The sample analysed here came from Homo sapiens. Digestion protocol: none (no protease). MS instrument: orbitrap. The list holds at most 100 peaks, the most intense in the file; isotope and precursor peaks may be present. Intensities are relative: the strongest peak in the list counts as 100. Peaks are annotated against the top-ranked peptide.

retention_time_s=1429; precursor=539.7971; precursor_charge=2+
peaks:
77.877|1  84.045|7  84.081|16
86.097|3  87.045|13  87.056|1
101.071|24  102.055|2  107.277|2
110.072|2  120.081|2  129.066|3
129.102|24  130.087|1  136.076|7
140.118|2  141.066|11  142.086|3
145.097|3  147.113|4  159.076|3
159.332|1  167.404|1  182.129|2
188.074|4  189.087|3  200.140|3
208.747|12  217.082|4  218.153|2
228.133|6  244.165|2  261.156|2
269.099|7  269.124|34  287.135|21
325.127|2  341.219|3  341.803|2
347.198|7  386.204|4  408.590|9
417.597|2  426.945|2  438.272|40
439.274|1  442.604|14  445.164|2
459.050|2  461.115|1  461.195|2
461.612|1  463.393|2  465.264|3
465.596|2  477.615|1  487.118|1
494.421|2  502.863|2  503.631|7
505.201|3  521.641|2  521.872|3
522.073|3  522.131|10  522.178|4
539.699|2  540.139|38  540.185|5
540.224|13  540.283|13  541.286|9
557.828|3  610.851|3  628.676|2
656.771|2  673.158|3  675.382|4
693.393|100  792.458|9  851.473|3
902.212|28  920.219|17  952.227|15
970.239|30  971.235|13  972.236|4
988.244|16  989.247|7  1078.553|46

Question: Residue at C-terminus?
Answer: Lysine, i.e. K.

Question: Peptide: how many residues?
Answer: Length: 11 residues.

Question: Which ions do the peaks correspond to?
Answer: 147.113 (y1 +K), 244.165 (y2 +P), 341.219 (y3 +P), 438.272 (y4 +P), 693.393 (y7 +PGT), 347.198 (y7++), 792.458 (y8 +V), 159.076 (b2 +GT), 287.135 (b3 +Q), 386.204 (b4 +V), 129.102 (y1-H2O), 130.087 (y1-NH3), 261.156 (y5-H2O++), 675.382 (y7-H2O), 141.066 (b2-H2O), 269.124 (b3-H2O), 84.045 (imm. Q-NH3), 84.081 (imm. K-NH3), 101.071 (imm. Q), 439.274 (y4 isotope)

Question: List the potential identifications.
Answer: GTQVPGTPPPK (confidence 99%)

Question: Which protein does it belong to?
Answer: Epithelial sodium channel subunit gamma (SCNN1G, P51170), residues 616 to 626.

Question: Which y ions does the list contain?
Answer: y1, y2, y3, y4, y7 and y8.